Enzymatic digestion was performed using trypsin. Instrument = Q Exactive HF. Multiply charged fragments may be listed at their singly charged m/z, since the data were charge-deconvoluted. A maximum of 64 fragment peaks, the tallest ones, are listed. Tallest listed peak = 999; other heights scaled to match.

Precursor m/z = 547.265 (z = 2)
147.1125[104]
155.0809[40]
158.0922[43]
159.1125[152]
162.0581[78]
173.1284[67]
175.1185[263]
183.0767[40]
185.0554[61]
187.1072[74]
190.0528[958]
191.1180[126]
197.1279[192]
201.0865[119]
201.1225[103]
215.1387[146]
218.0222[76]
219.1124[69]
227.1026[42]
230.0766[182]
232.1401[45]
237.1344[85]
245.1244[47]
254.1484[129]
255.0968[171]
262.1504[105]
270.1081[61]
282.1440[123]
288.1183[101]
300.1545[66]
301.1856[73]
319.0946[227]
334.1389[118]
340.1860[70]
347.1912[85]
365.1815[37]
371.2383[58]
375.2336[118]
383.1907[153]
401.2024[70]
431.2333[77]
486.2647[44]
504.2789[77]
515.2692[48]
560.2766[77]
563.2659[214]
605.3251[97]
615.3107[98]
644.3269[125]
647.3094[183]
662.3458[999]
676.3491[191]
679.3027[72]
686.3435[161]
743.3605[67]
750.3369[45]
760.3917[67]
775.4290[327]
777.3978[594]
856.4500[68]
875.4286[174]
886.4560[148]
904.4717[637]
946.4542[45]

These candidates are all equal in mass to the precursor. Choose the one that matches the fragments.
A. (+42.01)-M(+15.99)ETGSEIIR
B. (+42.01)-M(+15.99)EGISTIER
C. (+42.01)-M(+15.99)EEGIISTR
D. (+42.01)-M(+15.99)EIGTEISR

Choice D, (+42.01)-M(+15.99)EIGTEISR. Matches (b and y ions) = 5 for A, 6 for B, 5 for C and 10 for D.

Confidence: almost certain, 99%
Peak identities: [(158.0922, "y1-17"), (162.0581, "a1"), (173.1284, "int(IS-28)"), (175.1185, "y1"), (190.0528, "b1"), (201.1225, "int(IS)"), (245.1244, "y2-17"), (255.0968, "b2-64"), (262.1504, "y2"), (270.1081, "int(GTE-18)"), (282.1440, "int(EIG-18)"), (288.1183, "int(GTE)"), (300.1545, "int(EIG)"), (319.0946, "b2"), (375.2336, "y3"), (401.2024, "int(EIGT)"), (486.2647, "y4-18"), (504.2789, "y4"), (605.3251, "y5"), (662.3458, "y6"), (775.4290, "y7"), (886.4560, "y8-18"), (904.4717, "y8")]